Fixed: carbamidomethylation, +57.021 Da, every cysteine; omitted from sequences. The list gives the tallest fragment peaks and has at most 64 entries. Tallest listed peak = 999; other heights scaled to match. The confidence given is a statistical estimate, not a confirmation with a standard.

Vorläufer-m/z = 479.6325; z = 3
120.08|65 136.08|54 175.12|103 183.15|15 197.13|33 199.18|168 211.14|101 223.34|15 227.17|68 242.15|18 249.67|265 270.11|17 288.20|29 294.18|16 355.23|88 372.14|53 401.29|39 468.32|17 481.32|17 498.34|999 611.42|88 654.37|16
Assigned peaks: y1 +R at 175.12, y2 +L at 288.20, y3 +L at 401.29, y4 +P at 498.34, y4^2 at 249.67, y5 +L at 611.42, b2 +LL at 227.17, b3 +Q at 355.23, b4 +L at 468.32, a2 at 199.18, LP internal at 211.14, LQ internal at 242.15
Best hit: LLQLADATLPLLR, 99%
Modifications: none; Theoretical neutral mass: 1435.8762 Da; Precursor error: -0.4 ppm; Share of listed intensity explained: 87%; Bonds covered: 8 of 12; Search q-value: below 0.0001; Taxon: Pseudomonas putida; Measured neutral mass: 1435.876 Da; Order taken from the database: A5-T8

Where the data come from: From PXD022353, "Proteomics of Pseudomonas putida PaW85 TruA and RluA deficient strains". Sample origin: Pseudomonas putida KT2440. Sample details: strain: PaW85 (KT2440 isogenic); material: whole cells; genotype: rluA deletion; medium: M9 glucose + casamino acids; time: mid-log phase. Protease used: trypsin. Instrument for these spectra: LTQ Orbitrap XL.